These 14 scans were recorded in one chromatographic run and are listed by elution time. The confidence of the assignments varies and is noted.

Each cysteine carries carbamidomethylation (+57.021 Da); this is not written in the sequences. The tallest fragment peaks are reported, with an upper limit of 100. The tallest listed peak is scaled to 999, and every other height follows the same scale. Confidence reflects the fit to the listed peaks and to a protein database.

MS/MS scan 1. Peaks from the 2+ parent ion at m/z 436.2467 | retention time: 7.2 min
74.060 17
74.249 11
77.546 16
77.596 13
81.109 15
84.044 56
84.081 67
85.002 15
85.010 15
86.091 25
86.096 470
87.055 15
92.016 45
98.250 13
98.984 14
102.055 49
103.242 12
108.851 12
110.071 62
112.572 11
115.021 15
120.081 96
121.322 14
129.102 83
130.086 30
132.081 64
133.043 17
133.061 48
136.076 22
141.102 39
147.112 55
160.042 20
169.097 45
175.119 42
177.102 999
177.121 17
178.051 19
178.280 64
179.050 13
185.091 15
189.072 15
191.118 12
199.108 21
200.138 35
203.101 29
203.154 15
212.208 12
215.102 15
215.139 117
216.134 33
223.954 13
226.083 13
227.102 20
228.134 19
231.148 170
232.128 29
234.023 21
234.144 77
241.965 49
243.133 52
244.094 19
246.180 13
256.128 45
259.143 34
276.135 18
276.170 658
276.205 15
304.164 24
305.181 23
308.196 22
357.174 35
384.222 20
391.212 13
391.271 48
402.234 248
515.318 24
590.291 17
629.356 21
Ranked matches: {"LENLPASK": "confident, 99%"}
Elemental formula: C38H66N10O13
Monoisotopic mass: 870.4811 Da
Error: -2.6 ppm
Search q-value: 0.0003
Source protein: Actin-related protein 2/3 complex subunit 2 (ARPC2, O15144)
Measured neutral mass: 870.479 Da
Cleavage: one end was not made by the enzyme
Peak assignments: 84.044 imm(E-18), 84.081 imm(K-17), 86.096 imm(L/I), 87.055 imm(N), 102.055 imm(E), 129.102 y1-18, 130.086 y1-17, 147.112 y1, 215.139 a2, 216.134 y2-18, 234.144 y2, 243.133 b2, 256.128 internal PAS, 305.181 y3, 357.174 b3, 384.222 y4-18, 402.234 y4, 515.318 y5, 629.356 y6

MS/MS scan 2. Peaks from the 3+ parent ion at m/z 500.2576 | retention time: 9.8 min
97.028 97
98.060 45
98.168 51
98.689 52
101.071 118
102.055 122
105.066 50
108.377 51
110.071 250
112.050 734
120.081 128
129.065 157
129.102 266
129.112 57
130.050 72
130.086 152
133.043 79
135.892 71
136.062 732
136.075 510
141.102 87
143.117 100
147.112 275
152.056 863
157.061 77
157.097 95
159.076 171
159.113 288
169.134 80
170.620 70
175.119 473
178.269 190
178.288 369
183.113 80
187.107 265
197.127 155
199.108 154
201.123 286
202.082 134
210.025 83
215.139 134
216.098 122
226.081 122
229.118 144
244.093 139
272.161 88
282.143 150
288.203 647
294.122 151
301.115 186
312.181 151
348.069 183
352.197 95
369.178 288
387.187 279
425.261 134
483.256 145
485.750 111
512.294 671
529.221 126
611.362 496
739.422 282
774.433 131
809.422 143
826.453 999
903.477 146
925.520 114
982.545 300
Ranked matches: {"VSSNEGVSQVSLHR": "confident, 99%"}
Elemental formula: C61H103N21O23
Monoisotopic mass: 1497.7536 Da
Error: -1.7 ppm
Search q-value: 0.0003
Source protein: Semaphorin-3C (SEMA3C, Q99985)
Measured neutral mass: 1497.751 Da
Cleavage: one end was not made by the enzyme
Peak assignments: 101.071 imm(Q), 102.055 imm(E), 110.071 imm(H), 129.112 imm(R), 159.113 a2, 175.119 y1, 187.107 b2, 301.115 internal NEG, 312.181 y2, 425.261 y3, 483.256 y9-17^2, 512.294 y4, 611.362 y5, 739.422 y6, 809.422 y7-17, 826.453 y7, 925.520 y8, 982.545 y9

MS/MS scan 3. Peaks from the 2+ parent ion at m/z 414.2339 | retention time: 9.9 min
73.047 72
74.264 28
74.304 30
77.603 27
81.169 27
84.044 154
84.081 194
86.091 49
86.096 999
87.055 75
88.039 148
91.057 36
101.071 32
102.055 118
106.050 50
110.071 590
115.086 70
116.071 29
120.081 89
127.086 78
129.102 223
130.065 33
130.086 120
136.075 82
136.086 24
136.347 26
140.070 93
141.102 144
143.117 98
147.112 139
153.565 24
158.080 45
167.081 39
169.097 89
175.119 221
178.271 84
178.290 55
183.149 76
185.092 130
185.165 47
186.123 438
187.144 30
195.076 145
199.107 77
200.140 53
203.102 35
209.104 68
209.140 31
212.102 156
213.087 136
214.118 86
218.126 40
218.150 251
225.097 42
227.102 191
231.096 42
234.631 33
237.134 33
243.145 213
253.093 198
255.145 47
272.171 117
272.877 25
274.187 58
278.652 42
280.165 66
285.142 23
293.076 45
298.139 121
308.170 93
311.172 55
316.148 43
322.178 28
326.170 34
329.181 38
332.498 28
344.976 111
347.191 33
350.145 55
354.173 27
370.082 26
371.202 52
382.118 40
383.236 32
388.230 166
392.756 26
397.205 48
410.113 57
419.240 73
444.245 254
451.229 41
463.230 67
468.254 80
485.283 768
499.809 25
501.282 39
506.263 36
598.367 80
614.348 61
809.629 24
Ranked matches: {"NVGLPEAK": "likely, 65%"}
Measured neutral mass: 826.453 Da
Peak assignments: 84.044 imm(E-18), 84.081 imm(K-17), 86.096 imm(L/I), 87.055 a1, 102.055 imm(E), 129.102 y1-18, 130.086 y1-17, 147.112 y1, 186.123 a2, 200.140 y2-18, 214.118 b2, 218.150 y2, 243.145 a3, 298.139 internal PEA, 329.181 y3-18, 347.191 y3, 397.205 internal GLPE, 444.245 y4, 614.348 y6

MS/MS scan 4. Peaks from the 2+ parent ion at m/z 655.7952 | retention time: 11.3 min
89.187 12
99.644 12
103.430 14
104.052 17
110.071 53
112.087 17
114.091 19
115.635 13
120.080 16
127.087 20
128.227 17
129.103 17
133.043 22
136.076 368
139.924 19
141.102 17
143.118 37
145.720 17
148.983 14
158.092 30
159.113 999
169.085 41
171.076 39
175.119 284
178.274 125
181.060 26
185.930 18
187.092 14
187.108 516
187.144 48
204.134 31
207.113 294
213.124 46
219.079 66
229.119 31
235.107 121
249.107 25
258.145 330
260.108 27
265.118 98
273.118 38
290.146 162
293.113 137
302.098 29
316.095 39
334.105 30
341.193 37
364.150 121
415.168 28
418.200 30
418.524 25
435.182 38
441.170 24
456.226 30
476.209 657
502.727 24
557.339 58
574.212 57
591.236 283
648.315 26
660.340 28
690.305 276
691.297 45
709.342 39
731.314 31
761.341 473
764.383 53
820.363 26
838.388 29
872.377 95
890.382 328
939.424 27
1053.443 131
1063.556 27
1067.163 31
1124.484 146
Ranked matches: {"SVAYEAVDGEDR": "confident, 99%"}
Elemental formula: C54H83N15O23
Monoisotopic mass: 1309.5786 Da
Error: -2.1 ppm
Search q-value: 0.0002
Source protein: Receptor-type tyrosine-protein phosphatase F (PTPRF, P10586)
Measured neutral mass: 1309.576 Da
Cleavage: one end was not made by the enzyme
Peak assignments: 112.087 imm(R-17), 136.076 imm(Y), 158.092 y1-17, 159.113 a2, 175.119 y1, 187.108 b2, 207.113 internal AY-28, 235.107 internal AY, 258.145 b3, 265.118 internal YE-28, 273.118 y2-17, 290.146 y2, 293.113 internal YE, 302.098 internal DGE, 364.150 internal AYE, 476.209 y4, 574.212 y5-17, 591.236 y5, 690.305 y6, 761.341 y7, 872.377 y8-18, 890.382 y8, 1053.443 y9, 1124.484 y10

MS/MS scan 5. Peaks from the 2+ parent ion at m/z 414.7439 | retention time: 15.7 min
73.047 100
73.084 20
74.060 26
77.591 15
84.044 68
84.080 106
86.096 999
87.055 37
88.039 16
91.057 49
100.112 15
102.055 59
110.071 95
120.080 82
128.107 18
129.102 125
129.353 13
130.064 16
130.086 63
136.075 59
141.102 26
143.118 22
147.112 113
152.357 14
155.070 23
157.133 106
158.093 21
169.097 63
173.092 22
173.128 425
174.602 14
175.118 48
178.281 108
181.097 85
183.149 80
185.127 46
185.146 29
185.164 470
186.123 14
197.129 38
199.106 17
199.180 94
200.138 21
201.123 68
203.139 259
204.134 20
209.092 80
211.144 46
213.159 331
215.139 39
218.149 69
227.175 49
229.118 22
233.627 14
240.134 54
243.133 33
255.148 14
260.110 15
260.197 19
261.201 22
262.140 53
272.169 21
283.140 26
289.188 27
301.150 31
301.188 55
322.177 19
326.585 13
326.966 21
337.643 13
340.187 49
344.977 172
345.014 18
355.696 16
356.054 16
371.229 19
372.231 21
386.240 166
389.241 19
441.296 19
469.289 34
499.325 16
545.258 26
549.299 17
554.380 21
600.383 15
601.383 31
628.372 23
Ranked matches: {"SLELPAAK": "probable, 95%"}
Elemental formula: C37H65N9O12
Monoisotopic mass: 827.4753 Da
Error: -2.4 ppm
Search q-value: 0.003
Source protein: Cysteine and histidine-rich domain-containing protein 1 (CHORDC1, Q9UHD1)
Measured neutral mass: 827.473 Da
Cleavage: one end was not made by the enzyme
Peak assignments: 84.044 imm(E-18), 84.080 imm(K-17), 86.096 imm(L/I), 102.055 imm(E), 129.102 y1-18, 130.086 y1-17, 147.112 y1, 173.128 a2, 200.138 y2-18, 201.123 b2, 218.149 y2, 240.134 internal PAA, 289.188 y3, 322.177 internal ELP-18, 340.187 internal ELP, 371.229 y7^2, 386.240 y4, 499.325 y5, 628.372 y6

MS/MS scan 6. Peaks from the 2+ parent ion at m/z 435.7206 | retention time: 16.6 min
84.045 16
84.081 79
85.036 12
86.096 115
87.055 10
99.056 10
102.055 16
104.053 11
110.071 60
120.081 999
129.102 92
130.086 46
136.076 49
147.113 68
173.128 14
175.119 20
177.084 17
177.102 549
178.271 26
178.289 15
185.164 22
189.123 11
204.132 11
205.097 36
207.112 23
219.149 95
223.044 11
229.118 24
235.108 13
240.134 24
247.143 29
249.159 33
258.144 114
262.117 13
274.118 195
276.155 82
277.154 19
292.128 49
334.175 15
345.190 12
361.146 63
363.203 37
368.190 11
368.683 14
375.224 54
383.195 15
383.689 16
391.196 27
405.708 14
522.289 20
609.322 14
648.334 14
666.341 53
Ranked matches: {"GFGSFVEK": "confident, 99%"}
Elemental formula: C41H59N9O12
Monoisotopic mass: 869.4283 Da
Error: -1.9 ppm
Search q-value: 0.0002
Measured neutral mass: 869.427 Da
Cleavage: one end was not made by the enzyme
Peak assignments: 84.045 imm(E-18), 84.081 imm(K-17), 102.055 imm(E), 120.081 imm(F), 129.102 y1-18, 130.086 y1-17, 147.113 y1, 177.102 a2, 205.097 b2, 207.112 internal SF-28, 219.149 internal FV-28, 229.118 internal VE, 235.108 internal SF, 247.143 internal FV, 258.144 y2-18, 262.117 b3, 274.118 internal FGS-18, 276.155 y2, 292.128 internal FGS, 334.175 internal SFV, 375.224 y3, 391.196 internal GSFV, 522.289 y4, 609.322 y5, 648.334 y6-18, 666.341 y6

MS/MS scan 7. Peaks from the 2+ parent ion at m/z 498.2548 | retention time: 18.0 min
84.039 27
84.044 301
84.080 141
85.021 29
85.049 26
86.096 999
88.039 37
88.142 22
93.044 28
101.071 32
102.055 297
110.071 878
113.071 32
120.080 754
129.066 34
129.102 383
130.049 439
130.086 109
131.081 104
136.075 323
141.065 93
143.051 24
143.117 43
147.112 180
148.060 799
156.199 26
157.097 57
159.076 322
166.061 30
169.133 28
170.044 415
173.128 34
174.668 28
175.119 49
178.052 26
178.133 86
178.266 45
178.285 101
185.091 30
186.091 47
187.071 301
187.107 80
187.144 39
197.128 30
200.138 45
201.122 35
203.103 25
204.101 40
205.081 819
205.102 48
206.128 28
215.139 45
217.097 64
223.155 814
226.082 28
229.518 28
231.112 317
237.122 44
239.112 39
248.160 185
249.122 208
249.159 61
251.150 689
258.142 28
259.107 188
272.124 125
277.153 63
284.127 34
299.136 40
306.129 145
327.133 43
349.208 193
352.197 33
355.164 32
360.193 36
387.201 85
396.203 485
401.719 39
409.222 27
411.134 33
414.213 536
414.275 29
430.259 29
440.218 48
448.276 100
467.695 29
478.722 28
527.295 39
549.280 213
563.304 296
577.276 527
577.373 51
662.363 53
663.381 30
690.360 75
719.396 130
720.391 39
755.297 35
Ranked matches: {"EFGVDVTTK": "confident, 98%"}
Elemental formula: C44H70N10O16
Monoisotopic mass: 994.4971 Da
Error: -2.1 ppm
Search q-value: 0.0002
Source protein: Bifunctional phosphoribosylaminoimidazole carboxylase/phosphoribosylaminoimidazole succinocarboxamide synthetase (PAICS, P22234)
Measured neutral mass: 994.495 Da
Cleavage: one end was not made by the enzyme
Peak assignments: 84.044 imm(E-18), 84.080 imm(K-17), 85.049 imm(E-18) isotope, 88.039 imm(D), 102.055 a1, 120.080 imm(F), 129.102 y1-18, 130.086 y1-17, 147.112 y1, 248.160 y2, 249.122 a2, 259.107 b2-18, 349.208 y3, 448.276 y4, 563.304 y5, 719.396 y7

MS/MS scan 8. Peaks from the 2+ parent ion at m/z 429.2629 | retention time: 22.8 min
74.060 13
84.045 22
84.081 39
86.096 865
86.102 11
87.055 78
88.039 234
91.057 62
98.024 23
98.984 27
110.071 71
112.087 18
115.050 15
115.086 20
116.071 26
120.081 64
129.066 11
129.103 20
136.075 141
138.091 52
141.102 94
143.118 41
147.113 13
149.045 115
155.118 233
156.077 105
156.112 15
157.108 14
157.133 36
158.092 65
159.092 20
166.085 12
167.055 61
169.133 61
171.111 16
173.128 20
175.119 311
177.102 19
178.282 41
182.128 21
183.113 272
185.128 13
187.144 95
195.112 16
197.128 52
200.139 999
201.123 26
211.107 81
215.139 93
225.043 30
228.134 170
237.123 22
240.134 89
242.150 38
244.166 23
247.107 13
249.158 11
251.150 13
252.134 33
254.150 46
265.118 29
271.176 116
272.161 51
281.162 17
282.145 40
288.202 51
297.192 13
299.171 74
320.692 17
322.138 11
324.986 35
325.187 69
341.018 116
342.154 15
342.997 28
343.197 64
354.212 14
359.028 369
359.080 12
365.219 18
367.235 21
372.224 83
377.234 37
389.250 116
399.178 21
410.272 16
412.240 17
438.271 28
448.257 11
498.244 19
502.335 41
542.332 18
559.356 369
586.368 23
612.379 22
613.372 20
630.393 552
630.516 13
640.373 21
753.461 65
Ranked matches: {"NLAGLTLR": "confident, 99%"}
Elemental formula: C37H68N12O11
Monoisotopic mass: 856.5131 Da
Error: -2.1 ppm
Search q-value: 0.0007
Source protein: Calsyntenin-1 (CLSTN1, O94985)
Measured neutral mass: 856.511 Da
Cleavage: one end was not made by the enzyme
Peak assignments: 74.060 imm(T), 86.096 imm(L/I), 87.055 a1, 112.087 imm(R-17), 129.066 internal AG, 143.118 internal GL-28, 157.108 y1-18, 157.133 internal LA-28, 158.092 y1-17, 171.111 internal GL, 175.119 y1, 185.128 internal LA, 187.144 internal LT-28, 197.128 internal LT-18, 200.139 a2, 211.107 b2-17, 215.139 internal LT, 228.134 b2, 242.150 internal LAG, 254.150 internal GLT-18, 271.176 a3, 272.161 internal GLT, 281.162 b3-18, 282.145 b3-17, 288.202 y2, 299.171 b3, 343.197 internal AGLT, 372.224 y3-17, 389.250 y3, 502.335 y4, 542.332 y5-17, 559.356 y5, 612.379 y6-18, 613.372 y6-17, 630.393 y6

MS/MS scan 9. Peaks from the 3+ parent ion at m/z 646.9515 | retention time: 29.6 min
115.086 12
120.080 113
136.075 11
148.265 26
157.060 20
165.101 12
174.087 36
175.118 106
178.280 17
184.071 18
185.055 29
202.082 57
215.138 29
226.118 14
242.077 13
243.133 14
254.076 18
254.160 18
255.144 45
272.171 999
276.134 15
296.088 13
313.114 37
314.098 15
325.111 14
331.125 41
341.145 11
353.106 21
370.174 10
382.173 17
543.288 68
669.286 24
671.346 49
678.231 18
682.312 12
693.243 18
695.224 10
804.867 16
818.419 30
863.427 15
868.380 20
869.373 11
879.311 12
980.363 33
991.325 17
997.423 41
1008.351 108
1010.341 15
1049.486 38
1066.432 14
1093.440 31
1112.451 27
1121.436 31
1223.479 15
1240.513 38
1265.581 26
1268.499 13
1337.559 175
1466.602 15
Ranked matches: {"NSEPQDEGELFQGVDPR + a sodium ion in place of a proton (+21.982 Da) (site open)": "probable, 90%"}
Source protein: Neurosecretory protein VGF (VGF, O15240)
Measured neutral mass: 1937.833 Da
Peak assignments: 120.080 imm(F), 174.087 a2, 175.118 y1, 184.071 b2-18, 185.055 b2-17, 202.082 b2, 215.138 internal EL-28, 226.118 internal PQ, 243.133 internal EL, 254.160 y2-18, 255.144 y2-17, 272.171 y2, 276.134 internal FQ, 313.114 b3-18, 314.098 b3-17, 331.125 b3, 370.174 y3-17, 543.288 y5, 671.346 y6, 678.231 internal PQD(na)EGE, 693.243 b6, 804.867 y14^2, 818.419 y7, 879.311 b8, 991.325 b9-17, 1008.351 b9, 1093.440 a10, 1121.436 b10, 1240.513 a11, 1268.499 b11

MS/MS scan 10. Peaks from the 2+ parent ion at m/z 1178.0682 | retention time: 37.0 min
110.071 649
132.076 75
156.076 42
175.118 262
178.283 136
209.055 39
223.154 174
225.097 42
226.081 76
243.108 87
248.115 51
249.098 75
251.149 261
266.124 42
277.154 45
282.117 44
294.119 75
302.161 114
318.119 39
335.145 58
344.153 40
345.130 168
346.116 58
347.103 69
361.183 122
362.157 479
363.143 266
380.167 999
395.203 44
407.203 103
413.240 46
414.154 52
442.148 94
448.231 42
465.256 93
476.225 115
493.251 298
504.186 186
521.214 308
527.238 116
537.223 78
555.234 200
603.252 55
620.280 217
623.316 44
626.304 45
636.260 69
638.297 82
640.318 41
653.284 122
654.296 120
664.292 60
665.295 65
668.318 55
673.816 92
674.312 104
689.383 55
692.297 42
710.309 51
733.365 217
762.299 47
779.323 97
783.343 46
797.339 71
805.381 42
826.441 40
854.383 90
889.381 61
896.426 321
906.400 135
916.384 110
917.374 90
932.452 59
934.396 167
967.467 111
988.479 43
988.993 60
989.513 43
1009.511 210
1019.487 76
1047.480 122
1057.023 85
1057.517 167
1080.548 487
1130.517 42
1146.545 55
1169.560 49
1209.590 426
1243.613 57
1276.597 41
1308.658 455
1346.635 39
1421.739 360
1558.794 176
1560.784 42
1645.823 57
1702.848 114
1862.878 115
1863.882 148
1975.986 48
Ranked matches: {"NQHLCGSHLVEALYLVCGER": "confident, 99%"}
Elemental formula: C100H159N31O31S2
Monoisotopic mass: 2354.1260 Da
Error: -1.7 ppm
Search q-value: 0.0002
Measured neutral mass: 2354.122 Da
Cleavage: one end was not made by the enzyme
Peak assignments: 110.071 imm(H), 175.118 y1, 223.154 internal HL-28, 225.097 b2-18, 226.081 b2-17, 243.108 b2, 251.149 internal HL, 266.124 internal QH, 277.154 internal LY, 282.117 internal GSH, 344.153 y3-17, 347.103 internal CGE, 361.183 y3, 362.157 b3-18, 363.143 b3-17, 380.167 b3, 395.203 internal GSHL, 413.240 internal LVEA, 442.148 internal CGSH, 465.256 a4, 476.225 b4-17, 493.251 b4, 504.186 y4-17, 521.214 y4, 603.252 y5-17, 620.280 y5, 636.260 b5-17, 638.297 b11^2, 653.284 b5, 665.295 b12-17^2, 673.816 b12^2, 674.312 b12^2 isotope, 692.297 b6-18, 710.309 b6, 733.365 y6, 779.323 b7-18, 797.339 b7, 896.426 y7, 906.400 a8, 916.384 b8-18, 917.374 b8-17, 934.396 b8, 988.479 y17^2, 1009.511 y8, 1019.487 a9, 1047.480 b9, 1057.023 y18^2, 1057.517 y18^2 isotope, 1080.548 y9, 1146.545 b10, 1169.560 precursor-17^2, 1209.590 y10, 1308.658 y11, 1346.635 b12, 1421.739 y12, 1558.794 y13, 1645.823 y14, 1702.848 y15, 1862.878 y16, 1863.882 y16 isotope, 1975.986 y17

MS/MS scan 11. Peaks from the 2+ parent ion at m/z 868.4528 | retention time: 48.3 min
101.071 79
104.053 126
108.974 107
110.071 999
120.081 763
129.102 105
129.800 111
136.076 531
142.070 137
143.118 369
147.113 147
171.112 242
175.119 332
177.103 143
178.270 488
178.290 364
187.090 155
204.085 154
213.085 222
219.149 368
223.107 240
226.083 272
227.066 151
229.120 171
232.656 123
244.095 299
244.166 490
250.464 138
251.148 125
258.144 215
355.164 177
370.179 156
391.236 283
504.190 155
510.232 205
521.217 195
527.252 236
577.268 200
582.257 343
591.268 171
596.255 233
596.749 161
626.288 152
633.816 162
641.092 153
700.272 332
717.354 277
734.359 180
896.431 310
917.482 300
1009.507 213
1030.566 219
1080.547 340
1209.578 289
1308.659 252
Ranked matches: {"GLSYDGLLGNNQIFPK": "probable, 90%"}
Elemental formula: C79H122N20O24
Monoisotopic mass: 1734.8941 Da
Error: -1.7 ppm
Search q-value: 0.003
Source protein: Melanoma-associated antigen 4 (MAGEA4, P43358)
Measured neutral mass: 1734.891 Da
Cleavage: one end was not made by the enzyme
Peak assignments: 101.071 imm(Q), 120.081 imm(F), 129.102 y1-18, 136.076 imm(Y), 143.118 a2, 147.113 y1, 171.112 b2, 244.166 y2, 258.144 b3, 391.236 y3, 917.482 y8, 1030.566 y9

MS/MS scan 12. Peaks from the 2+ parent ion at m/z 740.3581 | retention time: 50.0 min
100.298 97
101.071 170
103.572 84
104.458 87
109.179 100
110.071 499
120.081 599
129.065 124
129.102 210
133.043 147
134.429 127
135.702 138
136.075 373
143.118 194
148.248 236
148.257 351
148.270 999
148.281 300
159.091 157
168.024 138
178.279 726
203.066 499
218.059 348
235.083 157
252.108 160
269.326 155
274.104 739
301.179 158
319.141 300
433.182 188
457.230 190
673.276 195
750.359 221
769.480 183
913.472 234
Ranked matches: {"SDALETLGFLNHY": "likely, 75%"}
Measured neutral mass: 1478.702 Da
Peak assignments: 110.071 imm(H), 120.081 imm(F), 136.075 imm(Y), 203.066 b2, 274.104 b3, 319.141 y2, 433.182 y3, 750.359 y6

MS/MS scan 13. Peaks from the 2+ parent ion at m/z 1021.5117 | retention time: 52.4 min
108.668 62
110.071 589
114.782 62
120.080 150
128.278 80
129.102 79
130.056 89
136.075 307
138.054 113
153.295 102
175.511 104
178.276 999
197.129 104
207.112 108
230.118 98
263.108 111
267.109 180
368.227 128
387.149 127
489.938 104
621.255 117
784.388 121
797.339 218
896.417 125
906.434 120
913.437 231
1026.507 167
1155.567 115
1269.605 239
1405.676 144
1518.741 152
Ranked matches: {"RLQEQEELENYIEHVL": "probable, 90%"}
Elemental formula: C89H140N24O31
Monoisotopic mass: 2041.0116 Da
Error: -1.4 ppm
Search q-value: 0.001
Source protein: Neurosecretory protein VGF (VGF, O15240)
Measured neutral mass: 2041.009 Da
Cleavage: one end was not made by the enzyme
Peak assignments: 110.071 imm(H), 136.075 imm(Y), 368.227 y3, 387.149 internal EQE, 784.388 b6, 896.417 b7-17, 906.434 b14^2, 913.437 b7, 1026.507 b8, 1155.567 b9, 1269.605 b10

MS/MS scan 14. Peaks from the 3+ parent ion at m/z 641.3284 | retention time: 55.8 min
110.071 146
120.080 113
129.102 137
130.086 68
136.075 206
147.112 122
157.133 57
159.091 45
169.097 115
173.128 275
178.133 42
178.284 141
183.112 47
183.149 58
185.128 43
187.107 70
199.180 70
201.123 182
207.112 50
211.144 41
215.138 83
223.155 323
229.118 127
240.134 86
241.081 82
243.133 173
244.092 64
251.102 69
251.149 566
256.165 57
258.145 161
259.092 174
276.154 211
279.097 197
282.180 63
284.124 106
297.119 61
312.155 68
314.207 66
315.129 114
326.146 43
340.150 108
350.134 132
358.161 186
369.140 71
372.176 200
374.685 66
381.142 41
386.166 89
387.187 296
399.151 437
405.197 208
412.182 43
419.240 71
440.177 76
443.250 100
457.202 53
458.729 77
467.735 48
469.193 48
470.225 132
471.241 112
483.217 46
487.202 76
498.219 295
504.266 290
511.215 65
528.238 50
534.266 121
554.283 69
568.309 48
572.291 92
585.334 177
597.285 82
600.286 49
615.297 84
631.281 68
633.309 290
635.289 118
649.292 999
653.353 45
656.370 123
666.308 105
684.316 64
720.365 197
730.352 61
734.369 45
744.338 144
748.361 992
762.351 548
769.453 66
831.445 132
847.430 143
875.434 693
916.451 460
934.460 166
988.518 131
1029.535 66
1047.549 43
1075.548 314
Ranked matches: {"HLPADDVVSIIEEVEEK": "confident, 99%"}
Elemental formula: C84H136N20O31
Monoisotopic mass: 1920.9680 Da
Error: -2.4 ppm
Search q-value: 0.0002
Source protein: Neurosecretory protein VGF (VGF, O15240)
Measured neutral mass: 1920.963 Da
Cleavage: one end was not made by the enzyme
Peak assignments: 110.071 imm(H), 129.102 y1-18, 130.086 y1-17, 147.112 y1, 169.097 internal PA, 173.128 internal SI-28, 183.112 internal SI-18, 183.149 internal LP-28, 187.107 internal VS, 201.123 internal SI, 211.144 internal LP, 215.138 internal IE-28, 223.155 a2, 229.118 internal EV, 241.081 internal EE-18, 243.133 internal IE, 251.149 b2, 258.145 y2-18, 259.092 internal EE, 276.154 y2, 282.180 internal LPA, 284.124 internal PAD, 314.207 internal SII, 340.150 internal EEV-18, 358.161 internal EEV, 372.176 internal IEE, 374.685 b7^2, 387.187 y3-18, 399.151 internal PADD, 405.197 y3, 419.240 b4, 443.250 internal SIIE, 458.729 b9-18^2, 467.735 b9^2, 471.241 internal IEEV, 487.202 internal EEVE, 498.219 internal PADDV, 504.266 y4, 534.266 b5, 597.285 internal PADDVV, 615.297 y5-18, 631.281 b6-18, 633.309 y5, 649.292 b6, 720.365 a7, 730.352 b7-18, 744.338 y6-18, 748.361 b7, 762.351 y6, 847.430 b8, 875.434 y7, 916.451 b9-18, 934.460 b9, 988.518 y8, 1029.535 b10-18, 1047.549 b10, 1075.548 y9

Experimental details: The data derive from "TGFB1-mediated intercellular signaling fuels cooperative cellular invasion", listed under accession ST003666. Sample from Homo sapiens. Conditioned media from leader and follower cultures; label-free LC-MS/MS proteomics on Orbitrap Fusion Lumos, searched against human UniProtKB/Swiss-Prot. Conditions of this sample: material: conditioned medium; strain: leader subpopulation. Proteins were subjected to digestion with trypsin. Acquired on Thermo Orbitrap Fusion Lumos Tribrid with HCD.